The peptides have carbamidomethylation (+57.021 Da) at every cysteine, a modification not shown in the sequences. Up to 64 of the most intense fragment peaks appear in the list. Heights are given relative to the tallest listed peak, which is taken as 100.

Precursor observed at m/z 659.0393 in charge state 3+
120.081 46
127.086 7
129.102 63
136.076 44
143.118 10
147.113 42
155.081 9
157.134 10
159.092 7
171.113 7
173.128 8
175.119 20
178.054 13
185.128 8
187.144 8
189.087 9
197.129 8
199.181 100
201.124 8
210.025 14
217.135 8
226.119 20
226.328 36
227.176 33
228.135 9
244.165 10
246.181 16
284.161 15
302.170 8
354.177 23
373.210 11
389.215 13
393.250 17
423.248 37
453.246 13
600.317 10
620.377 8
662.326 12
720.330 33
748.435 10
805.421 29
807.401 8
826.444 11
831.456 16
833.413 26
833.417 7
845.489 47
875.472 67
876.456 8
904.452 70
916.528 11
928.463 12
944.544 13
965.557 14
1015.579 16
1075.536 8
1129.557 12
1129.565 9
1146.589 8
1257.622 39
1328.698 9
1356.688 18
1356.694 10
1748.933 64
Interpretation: ILPSYRDTIAPQQVFVK
Probability: 99%
Lower-ranked matches: none close
Calculated mass: 1974.0938 Da | Backbone bonds with an ion: 9 of 16 | Protein: Protein associated with LIN7 2, MAGUK p55 family member (Pals2, B5DFE0) | Organism: Rattus norvegicus | Order not shown by the fragments: S4-I9, Q13-V14
Peaks accounted for: a2 = 199.181; y15 = 1748.933; y1-H2O = 129.102; y7 = 845.489; imm. F = 120.081; imm. Y = 136.076; y1 = 147.113; y7 2+ = 423.248; b2 = 227.176; internal-PSYRDT = 720.330; internal-PQQ = 354.177; y3 = 393.250; y2 = 246.181; internal-PQQV = 453.246; y8 = 916.528; y14 2+ = 826.444; y6 = 748.435; internal-PQQVF = 600.317; y3 2+ = 197.129; y5 = 620.377

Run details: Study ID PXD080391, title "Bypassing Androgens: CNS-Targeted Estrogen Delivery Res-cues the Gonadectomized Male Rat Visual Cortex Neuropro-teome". The biological material was derived from Rattus norvegicus. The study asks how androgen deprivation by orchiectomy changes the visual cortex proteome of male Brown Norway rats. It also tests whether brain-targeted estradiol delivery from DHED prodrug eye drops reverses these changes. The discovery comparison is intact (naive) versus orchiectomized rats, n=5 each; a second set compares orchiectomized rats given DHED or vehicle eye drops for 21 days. Sample conditions: strain: Brown Norway; material: visual cortex. Proteins were cut into peptides with trypsin. The mass spectrometer used for acquisition was Orbitrap Exploris 480.